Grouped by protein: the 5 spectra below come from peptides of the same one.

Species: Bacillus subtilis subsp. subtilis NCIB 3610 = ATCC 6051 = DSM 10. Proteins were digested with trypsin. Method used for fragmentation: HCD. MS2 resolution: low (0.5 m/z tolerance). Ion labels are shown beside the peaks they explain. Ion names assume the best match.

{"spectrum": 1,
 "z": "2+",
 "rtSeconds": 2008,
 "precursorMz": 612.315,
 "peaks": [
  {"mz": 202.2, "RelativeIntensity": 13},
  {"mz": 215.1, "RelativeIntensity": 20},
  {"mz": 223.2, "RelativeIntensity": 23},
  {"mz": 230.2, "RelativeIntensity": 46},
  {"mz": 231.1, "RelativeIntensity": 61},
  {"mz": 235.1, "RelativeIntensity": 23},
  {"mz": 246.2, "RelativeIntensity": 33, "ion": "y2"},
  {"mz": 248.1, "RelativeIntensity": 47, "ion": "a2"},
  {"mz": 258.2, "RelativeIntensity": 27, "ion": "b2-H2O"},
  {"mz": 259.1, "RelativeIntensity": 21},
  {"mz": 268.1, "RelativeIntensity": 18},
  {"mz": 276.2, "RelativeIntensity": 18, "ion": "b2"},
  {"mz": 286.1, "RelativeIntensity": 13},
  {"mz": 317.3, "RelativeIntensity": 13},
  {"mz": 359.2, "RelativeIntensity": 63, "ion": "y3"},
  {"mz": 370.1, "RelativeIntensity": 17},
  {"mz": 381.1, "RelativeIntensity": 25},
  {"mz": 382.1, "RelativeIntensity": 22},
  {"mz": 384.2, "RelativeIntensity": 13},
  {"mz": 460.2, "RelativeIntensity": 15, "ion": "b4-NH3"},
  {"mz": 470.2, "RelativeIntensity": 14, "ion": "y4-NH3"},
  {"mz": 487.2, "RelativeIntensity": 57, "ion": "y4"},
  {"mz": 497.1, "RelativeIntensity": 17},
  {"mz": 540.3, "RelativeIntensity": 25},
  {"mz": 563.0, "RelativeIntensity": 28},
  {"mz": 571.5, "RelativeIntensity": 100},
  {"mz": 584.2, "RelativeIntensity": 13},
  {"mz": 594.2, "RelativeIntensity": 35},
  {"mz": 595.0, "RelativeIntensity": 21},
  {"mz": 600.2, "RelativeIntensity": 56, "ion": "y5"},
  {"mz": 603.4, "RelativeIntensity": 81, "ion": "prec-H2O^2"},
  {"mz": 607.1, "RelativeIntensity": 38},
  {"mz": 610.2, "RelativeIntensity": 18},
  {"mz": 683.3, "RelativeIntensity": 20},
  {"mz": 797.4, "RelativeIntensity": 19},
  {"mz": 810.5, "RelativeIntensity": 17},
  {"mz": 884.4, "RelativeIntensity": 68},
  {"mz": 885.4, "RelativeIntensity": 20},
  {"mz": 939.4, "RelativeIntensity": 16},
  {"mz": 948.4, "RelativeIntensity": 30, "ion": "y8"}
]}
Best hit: QFSNM(ox)LQLAR
Confidence: 0.99
Alternatives: none

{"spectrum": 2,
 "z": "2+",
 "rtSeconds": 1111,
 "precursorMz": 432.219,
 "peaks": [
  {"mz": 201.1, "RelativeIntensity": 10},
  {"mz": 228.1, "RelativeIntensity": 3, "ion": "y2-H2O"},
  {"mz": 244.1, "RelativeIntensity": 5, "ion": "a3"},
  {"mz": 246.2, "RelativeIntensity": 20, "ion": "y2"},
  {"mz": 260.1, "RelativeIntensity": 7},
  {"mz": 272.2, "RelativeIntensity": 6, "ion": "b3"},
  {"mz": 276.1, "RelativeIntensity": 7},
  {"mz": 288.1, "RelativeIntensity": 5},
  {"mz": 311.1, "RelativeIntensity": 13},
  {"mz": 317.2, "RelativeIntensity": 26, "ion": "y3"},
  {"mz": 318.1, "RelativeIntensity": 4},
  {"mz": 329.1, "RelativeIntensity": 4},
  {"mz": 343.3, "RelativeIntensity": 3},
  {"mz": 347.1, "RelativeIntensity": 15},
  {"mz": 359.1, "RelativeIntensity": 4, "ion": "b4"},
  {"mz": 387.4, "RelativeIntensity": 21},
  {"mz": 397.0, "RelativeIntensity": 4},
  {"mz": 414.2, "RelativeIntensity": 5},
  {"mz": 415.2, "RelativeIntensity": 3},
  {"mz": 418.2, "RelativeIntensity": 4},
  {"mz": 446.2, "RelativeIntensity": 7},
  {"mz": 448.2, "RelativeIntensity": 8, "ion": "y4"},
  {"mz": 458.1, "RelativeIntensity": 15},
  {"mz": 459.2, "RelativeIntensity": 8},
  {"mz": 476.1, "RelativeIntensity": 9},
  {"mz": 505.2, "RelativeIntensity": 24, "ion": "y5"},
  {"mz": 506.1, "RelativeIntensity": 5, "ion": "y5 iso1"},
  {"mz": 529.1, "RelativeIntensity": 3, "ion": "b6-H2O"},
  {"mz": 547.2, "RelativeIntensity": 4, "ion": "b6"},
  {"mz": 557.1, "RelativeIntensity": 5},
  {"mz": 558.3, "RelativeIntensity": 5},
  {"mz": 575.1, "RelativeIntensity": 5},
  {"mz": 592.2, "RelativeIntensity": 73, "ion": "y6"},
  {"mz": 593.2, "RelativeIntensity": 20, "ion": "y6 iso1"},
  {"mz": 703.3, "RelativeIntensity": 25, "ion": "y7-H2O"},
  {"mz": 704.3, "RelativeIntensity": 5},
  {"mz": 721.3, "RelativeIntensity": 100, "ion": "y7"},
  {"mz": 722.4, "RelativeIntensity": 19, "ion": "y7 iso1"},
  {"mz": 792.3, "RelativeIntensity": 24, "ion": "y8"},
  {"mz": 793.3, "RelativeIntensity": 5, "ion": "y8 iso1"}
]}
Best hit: AAESGMAVK
Confidence: 0.99
Alternatives: none

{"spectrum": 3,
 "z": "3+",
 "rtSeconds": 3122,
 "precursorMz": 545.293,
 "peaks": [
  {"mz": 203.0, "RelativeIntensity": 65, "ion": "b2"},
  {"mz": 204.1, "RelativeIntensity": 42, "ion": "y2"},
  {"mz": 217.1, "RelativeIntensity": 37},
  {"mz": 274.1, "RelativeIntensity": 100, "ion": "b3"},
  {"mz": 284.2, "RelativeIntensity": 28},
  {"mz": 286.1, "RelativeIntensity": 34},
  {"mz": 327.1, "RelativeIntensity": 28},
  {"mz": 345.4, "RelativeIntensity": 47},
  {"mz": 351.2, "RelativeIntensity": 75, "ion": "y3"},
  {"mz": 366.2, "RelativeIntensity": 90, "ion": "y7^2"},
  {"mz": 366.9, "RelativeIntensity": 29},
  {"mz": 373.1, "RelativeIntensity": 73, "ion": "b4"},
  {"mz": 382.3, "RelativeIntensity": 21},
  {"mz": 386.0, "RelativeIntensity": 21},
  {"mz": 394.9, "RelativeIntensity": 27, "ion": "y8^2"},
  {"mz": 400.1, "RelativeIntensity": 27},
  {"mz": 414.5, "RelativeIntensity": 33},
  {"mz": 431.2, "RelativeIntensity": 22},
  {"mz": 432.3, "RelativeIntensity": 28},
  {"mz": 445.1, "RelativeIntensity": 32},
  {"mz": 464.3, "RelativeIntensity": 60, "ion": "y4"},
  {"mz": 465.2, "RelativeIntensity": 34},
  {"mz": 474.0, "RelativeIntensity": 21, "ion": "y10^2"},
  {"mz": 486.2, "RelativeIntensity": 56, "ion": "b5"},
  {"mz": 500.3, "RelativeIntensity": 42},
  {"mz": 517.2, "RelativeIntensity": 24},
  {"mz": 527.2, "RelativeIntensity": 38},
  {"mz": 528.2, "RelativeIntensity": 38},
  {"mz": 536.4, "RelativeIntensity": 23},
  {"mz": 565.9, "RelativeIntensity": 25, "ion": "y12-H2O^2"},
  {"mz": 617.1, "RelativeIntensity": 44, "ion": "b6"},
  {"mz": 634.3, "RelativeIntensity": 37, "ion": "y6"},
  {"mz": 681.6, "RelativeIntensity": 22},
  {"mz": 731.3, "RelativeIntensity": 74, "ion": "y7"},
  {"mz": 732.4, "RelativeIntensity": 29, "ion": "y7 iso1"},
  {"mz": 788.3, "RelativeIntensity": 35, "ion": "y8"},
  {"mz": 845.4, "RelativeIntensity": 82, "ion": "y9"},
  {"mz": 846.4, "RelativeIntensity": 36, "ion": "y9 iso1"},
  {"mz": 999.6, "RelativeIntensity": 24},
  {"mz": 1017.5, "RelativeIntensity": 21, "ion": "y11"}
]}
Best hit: SDAVIMATGGPGIIFGK
Confidence: 0.99
Alternatives: none

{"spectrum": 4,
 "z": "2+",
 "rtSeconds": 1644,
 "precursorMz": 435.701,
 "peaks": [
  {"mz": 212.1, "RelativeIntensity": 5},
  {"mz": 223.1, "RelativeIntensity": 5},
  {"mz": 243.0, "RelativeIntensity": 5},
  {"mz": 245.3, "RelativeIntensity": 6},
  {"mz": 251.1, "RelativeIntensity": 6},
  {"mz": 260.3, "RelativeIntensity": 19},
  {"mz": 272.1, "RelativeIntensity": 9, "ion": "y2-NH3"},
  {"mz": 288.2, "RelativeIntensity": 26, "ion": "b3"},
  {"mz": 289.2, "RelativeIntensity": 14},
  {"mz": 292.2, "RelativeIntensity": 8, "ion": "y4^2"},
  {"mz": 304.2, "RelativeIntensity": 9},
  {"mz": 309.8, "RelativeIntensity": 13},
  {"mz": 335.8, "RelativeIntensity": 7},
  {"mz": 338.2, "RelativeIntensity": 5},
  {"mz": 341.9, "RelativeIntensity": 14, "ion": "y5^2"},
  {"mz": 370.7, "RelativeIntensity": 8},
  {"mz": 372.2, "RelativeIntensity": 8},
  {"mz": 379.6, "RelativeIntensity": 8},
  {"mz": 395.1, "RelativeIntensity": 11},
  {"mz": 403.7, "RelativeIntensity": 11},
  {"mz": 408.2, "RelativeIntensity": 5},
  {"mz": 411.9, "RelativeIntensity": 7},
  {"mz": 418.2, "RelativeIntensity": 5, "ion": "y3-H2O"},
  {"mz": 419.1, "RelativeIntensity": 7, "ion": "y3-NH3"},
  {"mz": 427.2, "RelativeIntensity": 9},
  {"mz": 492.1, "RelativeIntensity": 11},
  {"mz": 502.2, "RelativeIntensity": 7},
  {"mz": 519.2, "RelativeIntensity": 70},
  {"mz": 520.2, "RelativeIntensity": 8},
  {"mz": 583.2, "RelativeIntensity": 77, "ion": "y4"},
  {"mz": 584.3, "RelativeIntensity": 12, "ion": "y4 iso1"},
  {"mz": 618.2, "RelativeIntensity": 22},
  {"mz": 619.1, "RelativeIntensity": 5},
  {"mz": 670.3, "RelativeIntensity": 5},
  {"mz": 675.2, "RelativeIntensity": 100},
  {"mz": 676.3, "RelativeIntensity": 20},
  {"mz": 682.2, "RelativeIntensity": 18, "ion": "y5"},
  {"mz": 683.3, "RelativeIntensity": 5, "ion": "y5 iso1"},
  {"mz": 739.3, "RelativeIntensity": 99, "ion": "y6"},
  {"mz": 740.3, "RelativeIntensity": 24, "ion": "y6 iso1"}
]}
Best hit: MGVM(ox)FNR
Confidence: 0.95
Alternatives: none

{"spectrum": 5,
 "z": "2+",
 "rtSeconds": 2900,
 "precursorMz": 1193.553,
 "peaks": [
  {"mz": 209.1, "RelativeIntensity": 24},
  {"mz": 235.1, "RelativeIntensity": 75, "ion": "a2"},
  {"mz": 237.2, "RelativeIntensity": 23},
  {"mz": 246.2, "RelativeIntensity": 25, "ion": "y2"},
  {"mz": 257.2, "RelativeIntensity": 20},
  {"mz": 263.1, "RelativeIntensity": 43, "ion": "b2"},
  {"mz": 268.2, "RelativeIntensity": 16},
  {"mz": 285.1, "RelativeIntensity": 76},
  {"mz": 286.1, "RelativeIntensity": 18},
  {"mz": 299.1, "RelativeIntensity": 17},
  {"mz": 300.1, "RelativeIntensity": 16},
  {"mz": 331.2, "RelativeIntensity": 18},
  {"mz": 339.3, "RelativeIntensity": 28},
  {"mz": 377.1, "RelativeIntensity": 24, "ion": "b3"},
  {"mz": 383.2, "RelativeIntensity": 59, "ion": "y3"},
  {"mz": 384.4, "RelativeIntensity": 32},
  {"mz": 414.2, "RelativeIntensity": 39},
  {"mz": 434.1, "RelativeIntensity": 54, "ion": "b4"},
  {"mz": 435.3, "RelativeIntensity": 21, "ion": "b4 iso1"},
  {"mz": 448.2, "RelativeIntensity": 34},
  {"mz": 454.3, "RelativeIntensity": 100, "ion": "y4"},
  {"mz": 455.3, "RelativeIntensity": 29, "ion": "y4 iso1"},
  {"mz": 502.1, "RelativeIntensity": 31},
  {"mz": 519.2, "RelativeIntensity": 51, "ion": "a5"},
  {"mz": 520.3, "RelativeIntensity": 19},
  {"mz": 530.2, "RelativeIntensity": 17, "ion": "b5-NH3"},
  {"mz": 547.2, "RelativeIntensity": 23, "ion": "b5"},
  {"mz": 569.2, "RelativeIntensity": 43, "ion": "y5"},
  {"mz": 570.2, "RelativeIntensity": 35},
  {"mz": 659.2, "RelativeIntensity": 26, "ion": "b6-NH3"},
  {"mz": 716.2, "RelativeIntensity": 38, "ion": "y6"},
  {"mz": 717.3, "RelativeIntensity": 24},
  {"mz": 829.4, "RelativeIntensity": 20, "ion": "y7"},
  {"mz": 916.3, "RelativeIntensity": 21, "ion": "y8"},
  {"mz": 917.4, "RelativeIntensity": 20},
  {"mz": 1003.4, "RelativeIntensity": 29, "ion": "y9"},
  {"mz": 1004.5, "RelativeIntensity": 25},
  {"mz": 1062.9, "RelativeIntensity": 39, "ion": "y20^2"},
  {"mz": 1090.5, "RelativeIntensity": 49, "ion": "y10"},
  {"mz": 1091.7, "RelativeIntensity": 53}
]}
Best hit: YVNGLESSAEDMSSSLFDAHVK
Confidence: 0.99
Alternatives: none

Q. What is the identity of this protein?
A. Succinate dehydrogenase flavoprotein subunit (sdhA, P08065).

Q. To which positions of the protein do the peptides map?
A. AAESGMAVK (22-30), MGVMFNR (99-105), SDAVIMATGGPGIIFGK (189-205), YVNGLESSAEDMSSSLFDAHVK (409-430), QFSNMLQLAR (507-516).

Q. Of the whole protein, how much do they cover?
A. A total of 65 of 586 residues (11%).